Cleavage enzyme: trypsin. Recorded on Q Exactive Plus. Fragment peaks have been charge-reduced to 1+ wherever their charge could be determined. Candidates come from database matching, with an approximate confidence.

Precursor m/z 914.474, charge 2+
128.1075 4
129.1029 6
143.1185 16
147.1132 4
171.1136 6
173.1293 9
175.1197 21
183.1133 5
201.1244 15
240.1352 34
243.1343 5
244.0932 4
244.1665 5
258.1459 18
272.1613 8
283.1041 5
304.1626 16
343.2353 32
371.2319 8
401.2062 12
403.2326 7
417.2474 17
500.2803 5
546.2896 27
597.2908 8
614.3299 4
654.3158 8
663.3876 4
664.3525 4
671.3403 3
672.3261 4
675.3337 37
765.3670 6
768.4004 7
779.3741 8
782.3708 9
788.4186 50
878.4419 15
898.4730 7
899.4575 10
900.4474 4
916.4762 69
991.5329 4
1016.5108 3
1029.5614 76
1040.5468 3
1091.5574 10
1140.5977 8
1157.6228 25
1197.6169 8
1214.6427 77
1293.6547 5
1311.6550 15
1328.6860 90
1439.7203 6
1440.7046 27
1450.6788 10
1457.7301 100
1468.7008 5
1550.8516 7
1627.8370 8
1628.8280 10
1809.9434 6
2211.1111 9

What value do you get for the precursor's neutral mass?
By the relation M = (m/z − 1.00728) × 2, M is 1826.933 Da.

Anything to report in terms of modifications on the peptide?
No reportable modification.

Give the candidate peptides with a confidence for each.
VTGIENGQLQLEEIER
Certainty: confident

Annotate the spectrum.
| m/z | ion |
|---|---|
| 143.1185 | internal GI-CO |
| 171.1136 | internal GI |
| 173.1293 | a2 |
| 175.1197 | y1 |
| 183.1133 | b2-H2O |
| 201.1244 | b2 |
| 240.1352 | b3-H2O |
| 243.1343 | internal IE |
| 244.0932 | internal EN |
| 258.1459 | b3 |
| 272.1613 | internal TGI |
| 304.1626 | y2 |
| 343.2353 | a4 |
| 371.2319 | b4 |
| 401.2062 | internal TGIE |
| 417.2474 | y3 |
| 546.2896 | y4 |
| 597.2908 | b6-NH3 |
| 654.3158 | b7-NH3 |
| 671.3403 | b7 |
| 675.3337 | y5 |
| 782.3708 | b8-NH3 |
| 788.4186 | y6 |
| 898.4730 | y7-H2O |
| 899.4575 | y7-NH3 |
| 900.4474 | y7-NH3 13C |
| 916.4762 | y7 |
| 1029.5614 | y8 |
| 1040.5468 | b10 |
| 1140.5977 | y9-NH3 |
| 1157.6228 | y9 |
| 1197.6169 | y10-NH3 |
| 1214.6427 | y10 |
| 1311.6550 | y11-NH3 |
| 1328.6860 | y11 |
| 1439.7203 | y12-H2O |
| 1440.7046 | y12-NH3 |
| 1457.7301 | y12 |
| 1627.8370 | y14 |
| 1628.8280 | y14 13C |

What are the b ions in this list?
b2, b3, b4, b7 and b10.

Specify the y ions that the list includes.
y1, y2, y3, y4, y5, y6, y7, y8, y9, y10, y11, y12 and y14.